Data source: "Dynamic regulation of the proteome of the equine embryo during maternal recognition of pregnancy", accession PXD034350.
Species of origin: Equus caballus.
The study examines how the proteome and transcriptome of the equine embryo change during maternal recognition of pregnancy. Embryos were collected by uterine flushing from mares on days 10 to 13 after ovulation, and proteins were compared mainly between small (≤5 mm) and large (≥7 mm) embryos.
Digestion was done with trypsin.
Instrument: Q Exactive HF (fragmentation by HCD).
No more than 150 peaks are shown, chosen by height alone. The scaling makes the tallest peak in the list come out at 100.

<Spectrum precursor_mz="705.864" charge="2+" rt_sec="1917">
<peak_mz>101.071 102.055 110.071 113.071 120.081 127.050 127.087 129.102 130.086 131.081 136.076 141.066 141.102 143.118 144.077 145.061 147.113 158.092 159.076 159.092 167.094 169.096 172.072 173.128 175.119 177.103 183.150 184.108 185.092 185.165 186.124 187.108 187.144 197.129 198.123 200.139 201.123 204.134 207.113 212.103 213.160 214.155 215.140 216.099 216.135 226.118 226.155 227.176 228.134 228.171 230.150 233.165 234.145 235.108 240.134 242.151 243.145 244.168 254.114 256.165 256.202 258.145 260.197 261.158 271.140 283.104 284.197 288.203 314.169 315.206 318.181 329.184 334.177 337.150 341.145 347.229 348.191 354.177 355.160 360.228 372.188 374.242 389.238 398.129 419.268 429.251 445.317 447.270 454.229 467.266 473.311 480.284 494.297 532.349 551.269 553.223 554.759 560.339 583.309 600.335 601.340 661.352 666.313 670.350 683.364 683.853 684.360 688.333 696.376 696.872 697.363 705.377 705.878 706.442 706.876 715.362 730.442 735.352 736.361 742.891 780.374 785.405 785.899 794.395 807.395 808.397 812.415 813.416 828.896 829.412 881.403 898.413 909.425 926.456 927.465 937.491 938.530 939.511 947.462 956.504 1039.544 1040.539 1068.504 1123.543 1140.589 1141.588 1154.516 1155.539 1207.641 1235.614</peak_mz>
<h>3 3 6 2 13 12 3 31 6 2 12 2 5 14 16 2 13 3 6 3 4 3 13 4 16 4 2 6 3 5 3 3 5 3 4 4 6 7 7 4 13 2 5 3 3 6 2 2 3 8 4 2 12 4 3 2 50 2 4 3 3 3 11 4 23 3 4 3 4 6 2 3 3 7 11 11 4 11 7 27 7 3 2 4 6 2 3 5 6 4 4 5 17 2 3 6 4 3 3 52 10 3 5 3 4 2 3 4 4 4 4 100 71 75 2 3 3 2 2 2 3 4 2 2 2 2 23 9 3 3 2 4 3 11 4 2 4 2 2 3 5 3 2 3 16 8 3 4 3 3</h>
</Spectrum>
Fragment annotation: [(147.11, "y1 +K"), (260.20, "y2 +I"), (389.24, "y3 +E"), (600.34, "y5 +PN"), (715.36, "y6 +D"), (812.42, "y7 +P"), (926.46, "y8 +N"), (1039.54, "y9 +L"), (1140.59, "y10 +T"), (172.07, "b1 +[Carbamidomethyl]-N"), (271.14, "b2 +V"), (372.19, "b3 +T"), (129.10, "y1-H2O"), (130.09, "y1-NH3"), (583.31, "y5-NH3"), (909.43, "y8-NH3"), (254.11, "b2-NH3"), (354.18, "b3-H2O"), (355.16, "b3-NH3"), (467.27, "b4-H2O"), (144.08, "a1"), (243.15, "a2"), (329.18, "int(TLN)"), (341.15, "int(PNE)"), (454.23, "int(PNEI)"), (553.22, "int(PDPNE)"), (666.31, "int(PDPNEI)"), (102.06, "immonium E"), (601.34, "y5 isotope"), (813.42, "y7 isotope"), (927.47, "y8 isotope"), (1040.54, "y9 isotope"), (1141.59, "y10 isotope")]
Shortlist: {"[Carbamidomethyl]-NVTLNPDPNEIK": "85%", "something unlisted": "15%"}
Formula: C60H99N17O22
Monoisotopic mass: 1409.7151 Da
Backbone bonds with an ion: 10 of 11
Observed mass: 1409.713 Da